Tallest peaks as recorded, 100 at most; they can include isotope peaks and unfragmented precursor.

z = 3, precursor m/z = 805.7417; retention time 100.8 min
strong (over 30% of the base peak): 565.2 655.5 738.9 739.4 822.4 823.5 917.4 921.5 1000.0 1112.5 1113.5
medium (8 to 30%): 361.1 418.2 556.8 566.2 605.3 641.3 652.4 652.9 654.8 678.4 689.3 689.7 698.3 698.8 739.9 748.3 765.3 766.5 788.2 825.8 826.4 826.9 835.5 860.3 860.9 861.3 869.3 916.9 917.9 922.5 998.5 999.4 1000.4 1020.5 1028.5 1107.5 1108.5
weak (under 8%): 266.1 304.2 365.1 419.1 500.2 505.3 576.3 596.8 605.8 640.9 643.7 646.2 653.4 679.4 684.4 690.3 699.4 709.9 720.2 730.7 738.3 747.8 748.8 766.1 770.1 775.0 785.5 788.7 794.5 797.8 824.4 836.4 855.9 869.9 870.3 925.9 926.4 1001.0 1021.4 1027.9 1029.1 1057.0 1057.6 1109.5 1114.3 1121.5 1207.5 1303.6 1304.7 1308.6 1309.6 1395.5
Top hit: (tmtpro)-EAAGSDYNPVSVVGSLFGGER
Match probability: 0.99
PTMs: a TMTpro tag on the N-terminus
Mass error: -0.2 ppm
Source protein: VanW family protein (KY5_5233, A0A291QEW3)
Taxon: Streptomyces formicae
Neutral mass: 2414.203 Da
Order taken from the database: E1-A2, G4-D6, P9-V10, E20-R21
Ions assigned: {"822.4": "y8", "738.9": "b12-H2O++", "565.2": "y5", "1000.0": "b17++", "921.5": "y9", "1112.5": "b8", "823.5": "y8 13C", "1113.5": "b8 13C", "765.3": "y7", "418.2": "y4", "654.8": "b10++", "689.3": "b11-H2O++", "922.5": "y9 13C", "1107.5": "y11", "566.2": "y5 13C", "826.4": "b14++", "1028.5": "b18++", "1108.5": "y11 13C", "678.4": "y6", "748.3": "b12++ or y7-NH3", "998.5": "b7", "556.8": "b8++", "698.8": "b11++", "605.3": "a4 or b9++", "652.4": "y13++", "835.5": "b6", "361.1": "y3", "1020.5": "y10", "869.3": "b15++", "1303.6": "y13", "576.3": "b3", "1304.7": "y13 13C", "1309.6": "b10 13C", "1308.6": "b10", "419.1": "y4 13C", "925.9": "b16++", "1021.4": "y10 13C", "505.3": "b2", "679.4": "y6 13C", "304.2": "y2"}

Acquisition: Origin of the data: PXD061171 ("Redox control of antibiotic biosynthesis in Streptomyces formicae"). The sample material stems from Streptomyces formicae. The sample: material: whole-cell biomass; medium: SFM agar; time: 5 days growth. Digestion protease: trypsin. Setup: Orbitrap Eclipse, CID. Fragments were measured at unit resolution, so match them within 0.5 m/z.